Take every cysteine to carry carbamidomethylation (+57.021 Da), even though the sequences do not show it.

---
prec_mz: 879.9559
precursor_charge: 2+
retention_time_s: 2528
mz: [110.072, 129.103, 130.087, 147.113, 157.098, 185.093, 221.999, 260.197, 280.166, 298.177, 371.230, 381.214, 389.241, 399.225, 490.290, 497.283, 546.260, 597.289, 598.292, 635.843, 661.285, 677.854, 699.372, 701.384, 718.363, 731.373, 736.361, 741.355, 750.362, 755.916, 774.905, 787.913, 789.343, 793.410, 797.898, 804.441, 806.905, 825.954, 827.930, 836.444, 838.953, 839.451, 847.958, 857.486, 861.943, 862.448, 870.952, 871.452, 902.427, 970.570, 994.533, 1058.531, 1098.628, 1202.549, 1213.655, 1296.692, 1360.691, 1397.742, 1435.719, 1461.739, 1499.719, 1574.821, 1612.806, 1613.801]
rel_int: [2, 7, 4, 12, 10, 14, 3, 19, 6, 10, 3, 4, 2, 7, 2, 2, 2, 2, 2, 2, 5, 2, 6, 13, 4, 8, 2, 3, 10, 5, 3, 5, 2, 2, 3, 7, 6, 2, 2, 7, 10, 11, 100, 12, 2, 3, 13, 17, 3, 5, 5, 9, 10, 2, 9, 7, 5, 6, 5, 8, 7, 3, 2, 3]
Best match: SPLTM[+15.9949]DQIRPNTELK
Confidence: 99%
Modifications: oxidation on M5
Elemental formula: C74H127N21O26S
Monoisotopic mass: 1757.8982 Da
Organism: Homo sapiens
Residues the ladder does not order: P10-N11
Annotation:
- y1-H2O, 129.10
- y1-NH3, 130.09
- y1, 147.11
- a2, 157.10
- b2, 185.09
- y2, 260.20
- b3-H2O, 280.17
- b3, 298.18
- y3-H2O, 371.23
- b4-H2O, 381.21
- y3, 389.24
- b4, 399.23
- y4, 490.29
- b5, 546.26
- b6-CH4SO, 597.29
- b6, 661.29
- y12-CH4SO²⁺, 699.37
- y6, 701.38
- y12²⁺, 731.37
- b13-H2O²⁺, 741.36
- b13²⁺, 750.36
- y13-CH4SO²⁺, 755.92
- y13²⁺, 787.91
- b7, 789.34
- b14-H2O²⁺, 797.90
- y14-CH4SO²⁺, 804.44
- b14²⁺, 806.91
- y14-NH3²⁺, 827.93
- y14²⁺, 836.44
- precursor-CH4SO²⁺, 847.96
- y7, 857.49
- precursor-H2O²⁺, 870.95
- precursor-NH3²⁺, 871.45
- b8, 902.43
- y8, 970.57
- b9-CH4SO, 994.53
- b9, 1058.53
- y9, 1098.63
- y10, 1213.66
- y11-CH4SO, 1296.69
- y11, 1360.69
- y12-CH4SO, 1397.74
- b13-CH4SO, 1435.72
- y12, 1461.74
- b13, 1499.72
- y13, 1574.82
- b14, 1612.81
- b14+i, 1613.80

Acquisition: Taxonomy: Homo sapiens. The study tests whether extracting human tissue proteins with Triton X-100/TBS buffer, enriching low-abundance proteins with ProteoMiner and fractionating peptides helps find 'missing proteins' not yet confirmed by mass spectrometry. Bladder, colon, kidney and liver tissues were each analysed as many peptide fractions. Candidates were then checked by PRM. The peptides come from proteins digested with trypsin. Note that fragmentation was by HCD.